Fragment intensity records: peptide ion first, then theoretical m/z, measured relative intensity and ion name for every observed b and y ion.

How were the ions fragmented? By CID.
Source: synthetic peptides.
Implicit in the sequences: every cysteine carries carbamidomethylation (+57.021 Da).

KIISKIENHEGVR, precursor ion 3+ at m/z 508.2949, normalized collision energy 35
```
175.1190;0.02 (y1)
242.1863;0.02 (b2)
274.1874;0.02 (y2)
299.1588;0.02 (y5++)
331.2088;0.06 (y3)
355.2704;0.02 (b3)
356.1803;0.05 (y6++)
420.7016;0.02 (y7++)
442.3024;0.03 (b4)
460.2514;0.08 (y4)
477.2436;0.04 (y8++)
532.3166;0.02 (b9++)
541.2911;0.07 (y9++)
570.3973;0.02 (b5)
584.8071;0.18 (y10++)
596.8379;0.02 (b10++)
597.3104;0.06 (y5)
625.3486;0.07 (b11++)
641.3491;0.67 (y11++)
674.8828;0.02 (b12++)
683.4814;0.01 (b6)
697.8912;1.00 (y12++)
711.3533;0.04 (y6)
812.5240;0.02 (b7)
840.3959;0.05 (y7)
953.4799;0.03 (y8)
```

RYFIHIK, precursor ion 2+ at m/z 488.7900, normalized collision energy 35
```
147.1128;0.04 (y1)
260.1969;0.15 (y2)
359.1952;1.00 (b5++)
397.2558;0.06 (y3)
415.7372;0.27 (b6++)
467.2401;0.02 (b3)
580.3242;0.24 (b4)
717.3831;0.68 (b5)
820.4716;0.03 (y6)
830.4672;0.44 (b6)
```

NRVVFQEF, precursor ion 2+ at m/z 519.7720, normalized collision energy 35
```
166.0863;0.24 (y1)
271.1513;0.12 (b2)
295.1288;0.18 (y2)
370.2197;0.09 (b3)
372.7112;0.15 (b6++)
423.1874;0.35 (y3)
437.2325;1.00 (b7++)
462.7505;0.06 (y7++)
469.2881;0.91 (b4)
570.2559;0.56 (y4)
616.3566;0.38 (b5)
669.3243;0.06 (y5)
744.4152;0.62 (b6)
768.3926;0.15 (y6)
873.4577;0.59 (b7)
924.4938;0.06 (y7)
```

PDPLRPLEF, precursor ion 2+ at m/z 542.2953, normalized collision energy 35
```
166.0863;0.06 (y1)
213.0870;0.32 (b2)
295.1288;0.02 (y2)
395.2345;0.02 (b7++)
423.2238;0.03 (b4)
436.2554;0.86 (y7++)
459.7558;0.38 (b8++)
493.7689;0.02 (y8++)
505.2657;0.19 (y4)
579.3250;0.18 (b5)
661.3668;0.07 (y5)
774.4509;0.04 (y6)
789.4617;0.06 (b7)
871.5036;1.00 (y7)
918.5043;0.12 (b8)
986.5306;0.06 (y8)
```

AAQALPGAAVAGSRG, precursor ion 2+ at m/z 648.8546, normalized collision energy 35
```
271.1401;0.03 (b3)
342.1772;0.08 (b4)
376.1939;0.04 (y4)
447.2310;0.04 (y5)
455.2613;0.40 (b5)
546.2994;0.02 (y6)
552.3140;0.01 (b6)
577.8174;0.04 (y13++)
611.3386;0.15 (b14++)
617.3365;0.03 (y7)
680.3726;0.02 (b8)
745.3951;0.02 (y9)
751.4097;0.02 (b9)
842.4479;1.00 (y10)
850.4781;0.04 (b10)
921.5153;0.03 (b11)
955.5320;0.05 (y11)
1026.5691;0.03 (y12)
```

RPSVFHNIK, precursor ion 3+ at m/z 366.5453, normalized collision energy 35
```
147.1128;0.09 (y1)
254.1611;0.15 (b2)
256.1530;0.27 (y4++)
260.1969;0.06 (y2)
294.1686;0.04 (b5++)
329.6872;0.51 (y5++)
341.1932;0.21 (b3)
374.2398;0.15 (y3)
419.7196;1.00 (b7++)
422.7374;0.06 (y7++)
440.2616;0.66 (b4)
471.2638;0.09 (y8++)
476.2616;0.23 (b8++)
511.2987;0.48 (y4)
587.3300;0.25 (b5)
658.3671;0.16 (y5)
724.3889;0.03 (b6)
```

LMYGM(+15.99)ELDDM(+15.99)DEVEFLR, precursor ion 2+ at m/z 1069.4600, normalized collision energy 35
```
408.1952;0.02 (b3)
435.2714;0.25 (y3)
465.2166;0.03 (b4)
527.7473;0.02 (y8++)
564.3140;0.48 (y4)
585.2608;0.02 (y9++)
612.2520;0.04 (b5)
642.7743;0.02 (y10++)
663.3824;0.23 (y5)
741.2946;0.09 (b6)
792.4250;0.18 (y6)
837.3553;0.07 (y13++)
854.3787;0.16 (b7)
865.8660;0.21 (y14++)
907.4520;0.16 (y7)
947.3977;1.00 (y15++)
969.4056;0.17 (b8)
1012.9179;0.09 (y16++)
1054.4874;0.28 (y8)
1084.4326;0.07 (b9)
1169.5143;0.46 (y9)
1231.4680;0.07 (b10)
1284.5413;0.80 (y10)
1346.4949;0.08 (b11)
1397.6254;0.45 (y11)
1475.5375;0.09 (b12)
1526.6680;0.21 (y12)
1574.6060;0.18 (b13)
1673.7034;0.06 (y13)
1703.6486;0.18 (b14)
1730.7247;0.09 (y14)
1850.7169;0.07 (b15)
1893.7881;0.04 (y15)
1963.8010;0.09 (b16)
```

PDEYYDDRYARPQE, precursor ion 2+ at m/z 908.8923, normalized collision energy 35
```
342.1296;0.05 (b3)
373.1718;0.06 (y3)
460.2408;0.21 (y7++)
505.1929;0.08 (b4)
517.7543;0.75 (y8++)
529.2729;0.03 (y4)
575.2678;0.13 (y9++)
600.3100;0.04 (y5)
656.7994;0.02 (y10++)
668.2562;0.04 (b5)
722.8101;0.07 (b11++)
738.3311;0.18 (y11++)
763.3734;0.10 (y6)
783.2832;0.41 (b6)
802.8524;1.00 (y12++)
835.3657;0.08 (b13++)
860.3659;0.03 (y13++)
898.3101;0.04 (b7)
919.4744;0.13 (y7)
1034.5013;0.46 (y8)
1054.4113;0.03 (b8)
1149.5283;0.04 (y9)
1217.4746;0.01 (b9)
1288.5117;0.03 (b10)
1444.6128;0.03 (b11)
```

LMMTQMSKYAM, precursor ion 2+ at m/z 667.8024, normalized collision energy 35
```
221.0954;0.08 (y2)
245.1318;0.03 (b2)
376.1723;0.04 (b3)
384.1588;0.08 (y3)
476.2267;0.12 (b8++)
477.2200;0.06 (b4)
480.2199;0.04 (y8++)
512.2537;0.09 (y4)
545.7401;0.04 (y9++)
557.7583;0.77 (b9++)
593.2769;1.00 (b10++)
599.2858;0.19 (y5)
605.2786;0.16 (b5)
611.2604;0.29 (y10++)
730.3262;0.12 (y6)
736.3190;0.06 (b6)
823.3511;0.05 (b7)
858.3848;0.06 (y7)
951.4460;0.22 (b8)
959.4325;0.09 (y8)
1090.4730;0.10 (y9)
1114.5094;0.30 (b9)
1185.5465;0.36 (b10)
```

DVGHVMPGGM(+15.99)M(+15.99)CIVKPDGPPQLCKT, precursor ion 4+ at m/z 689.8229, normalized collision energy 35
```
408.1911;0.01 (y3)
409.1830;0.01 (b4)
422.2233;0.02 (y7++)
499.2151;0.10 (b10++)
508.2514;0.05 (b5)
521.2752;0.01 (y4)
538.2777;0.01 (y14+++)
556.7739;0.03 (y10++)
572.7328;0.07 (b11++)
581.2679;0.03 (b16+++)
587.2895;0.06 (y15+++)
620.8214;0.05 (y11++)
636.3013;0.06 (y16+++)
638.6174;0.01 (b18+++)
639.2919;0.32 (b6)
649.3338;0.03 (y5)
652.7482;0.06 (b12++)
655.3085;0.05 (y17+++)
670.3556;0.11 (y12++)
670.9683;0.12 (b19+++)
674.3156;0.35 (y18+++)
706.6666;1.00 (y19+++)
709.2902;0.09 (b13++)
726.8976;0.16 (y13++)
736.3447;0.01 (b7)
746.3865;0.11 (y6)
750.3467;0.04 (y20+++)
758.8244;0.09 (b14++)
783.7001;0.03 (b22+++)
793.3661;0.03 (b8)
806.9129;0.27 (y14++)
822.8719;0.01 (b15++)
837.0437;0.02 (b23+++)
843.4393;0.01 (y7)
848.0630;0.06 (y23+++)
850.3876;0.05 (b9)
871.3983;0.03 (b16++)
880.4306;0.19 (y15++)
881.0858;0.16 (y24+++)
900.4608;0.03 (y8)
928.9117;0.02 (b17++)
957.4225;0.10 (b18++)
982.4590;0.01 (y17++)
997.4230;0.05 (b10)
1010.9698;0.01 (y18++)
1059.4962;0.02 (y19++)
1112.5405;0.02 (y10)
1118.5045;0.01 (b21++)
```

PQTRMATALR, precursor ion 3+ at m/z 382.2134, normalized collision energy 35
```
175.1190;0.03 (y1)
226.1186;0.08 (b2)
242.1373;0.04 (b4++)
288.2030;0.02 (y2)
307.6576;0.02 (b5++)
343.1761;0.03 (b6++)
359.2401;0.06 (y3)
409.7369;0.02 (y7++)
429.2185;0.02 (b8++)
460.2878;1.00 (y4)
524.2900;0.56 (y9++)
531.3250;0.03 (y5)
662.3654;0.02 (y6)
```